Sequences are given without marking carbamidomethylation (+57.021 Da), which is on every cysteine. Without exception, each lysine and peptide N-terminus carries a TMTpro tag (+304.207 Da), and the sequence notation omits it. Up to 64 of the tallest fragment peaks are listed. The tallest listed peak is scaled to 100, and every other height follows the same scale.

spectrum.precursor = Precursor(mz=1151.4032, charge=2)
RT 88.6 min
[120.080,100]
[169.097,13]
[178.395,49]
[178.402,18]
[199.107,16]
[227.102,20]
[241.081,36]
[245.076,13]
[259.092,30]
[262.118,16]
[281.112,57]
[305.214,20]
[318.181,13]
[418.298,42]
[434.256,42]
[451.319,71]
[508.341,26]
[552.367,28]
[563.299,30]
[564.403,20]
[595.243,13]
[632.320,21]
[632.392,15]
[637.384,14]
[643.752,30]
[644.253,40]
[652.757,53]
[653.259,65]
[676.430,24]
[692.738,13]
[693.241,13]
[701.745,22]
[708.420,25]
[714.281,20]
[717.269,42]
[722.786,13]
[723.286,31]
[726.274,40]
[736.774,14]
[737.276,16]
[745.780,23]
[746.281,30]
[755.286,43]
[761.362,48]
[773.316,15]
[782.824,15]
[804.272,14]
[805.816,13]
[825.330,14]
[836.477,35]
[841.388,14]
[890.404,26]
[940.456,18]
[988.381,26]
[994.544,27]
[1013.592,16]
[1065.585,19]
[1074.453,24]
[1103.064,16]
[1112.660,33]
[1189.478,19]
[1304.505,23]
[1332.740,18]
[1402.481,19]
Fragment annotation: 281.11 [y2], 434.26 [b1], 563.30 [b2], 988.38 [b5], 632.32 [b3-H3PO4], 761.36 [b4-H3PO4], 890.40 [b5-H3PO4], 1402.48 [b9-H3PO4], 262.12 [internal GFG], 318.18 [internal FGL], 120.08 [imm F], 305.21 [tag ion]
Match: EES[+79.9663]EES[+79.9663]DDDM[+15.9949]GFGLFD (very likely, 90%)
Monoisotopic mass: 2300.7918 Da
Share of listed intensity explained: 24%
Bond coverage: 4 of 15
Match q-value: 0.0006
Observed mass: 2300.792 Da
Order taken from the database: S3-E5, S6-L14, F15-D16

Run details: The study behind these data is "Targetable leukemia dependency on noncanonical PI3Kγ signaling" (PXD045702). Material from Homo sapiens was analysed. The study examines the dependency of acute leukemia cells on noncanonical PI3Kγ signaling, including PAK1 as a substrate, and the effects of the PI3Kγ inhibitor eganelisib. These runs are two injections of one TMTpro-18plex multiplexed phosphopeptide-enriched sample, so the conditions are mixed within each run. The sample: extract: phosphopeptide enrichment (Fe-NTA). Proteins were proteolysed with trypsin. Fragment spectra were generated by HCD and measured on Orbitrap Fusion Lumos.